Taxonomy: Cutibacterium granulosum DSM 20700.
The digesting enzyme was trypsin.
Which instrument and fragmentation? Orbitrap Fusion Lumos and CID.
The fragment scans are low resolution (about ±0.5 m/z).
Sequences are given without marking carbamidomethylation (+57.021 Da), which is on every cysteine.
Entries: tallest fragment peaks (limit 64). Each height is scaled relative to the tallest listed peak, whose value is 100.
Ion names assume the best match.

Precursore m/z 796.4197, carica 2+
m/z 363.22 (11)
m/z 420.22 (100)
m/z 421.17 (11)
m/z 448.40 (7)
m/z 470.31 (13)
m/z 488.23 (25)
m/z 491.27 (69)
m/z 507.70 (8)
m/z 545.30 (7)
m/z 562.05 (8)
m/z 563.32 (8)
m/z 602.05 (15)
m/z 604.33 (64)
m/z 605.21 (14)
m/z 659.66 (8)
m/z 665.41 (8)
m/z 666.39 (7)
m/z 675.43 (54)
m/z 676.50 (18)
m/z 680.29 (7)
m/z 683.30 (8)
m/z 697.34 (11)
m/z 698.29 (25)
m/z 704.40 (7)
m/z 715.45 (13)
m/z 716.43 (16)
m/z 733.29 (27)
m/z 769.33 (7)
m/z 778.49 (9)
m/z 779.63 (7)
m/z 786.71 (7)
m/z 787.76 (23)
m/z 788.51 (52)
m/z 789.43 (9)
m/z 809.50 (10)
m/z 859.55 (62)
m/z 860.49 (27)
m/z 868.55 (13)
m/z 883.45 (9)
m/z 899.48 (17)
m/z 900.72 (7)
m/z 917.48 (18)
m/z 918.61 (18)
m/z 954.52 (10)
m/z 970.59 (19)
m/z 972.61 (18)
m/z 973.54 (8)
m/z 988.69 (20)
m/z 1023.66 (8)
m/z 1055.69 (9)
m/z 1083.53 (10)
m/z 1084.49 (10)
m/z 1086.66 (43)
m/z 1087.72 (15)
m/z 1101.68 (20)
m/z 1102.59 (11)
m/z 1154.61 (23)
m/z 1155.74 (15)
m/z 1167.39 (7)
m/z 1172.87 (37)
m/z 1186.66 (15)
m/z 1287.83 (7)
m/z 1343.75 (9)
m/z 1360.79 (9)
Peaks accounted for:
y3	363.22
y4	420.22
y5	491.27
y6	604.33
y7	675.43
y8	788.51
y9	859.55
y10	972.61
y11	1086.66
b7	733.29
b9	917.48
b10	988.69
b11	1101.68
b12	1172.87
b14	1360.79
b5-H2O	488.23
b7-H2O	715.45
b7-NH3	716.43
b9-H2O	899.48
b10-H2O	970.59
b11-H2O	1083.53
b12-H2O	1154.61
b14-NH3	1343.75
parent-H2O++	787.76
y4 13C	421.17
y6 13C	605.21
y7 13C	676.50
y8 13C	789.43
y9 13C	860.49
y10 13C	973.54
y11 13C	1087.72
b11 13C	1102.59
b12-H2O 13C	1155.74
Suggested sequence: SSMTVNLALALAGMGR, 0.99
Molecular formula: C66H118N20O21S2
Calculated mass: 1590.8222 Da
Mass error: +1.7 ppm
Share of listed intensity explained: 75%
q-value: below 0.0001
Stretches of unproven order: S1-V5, G15-R16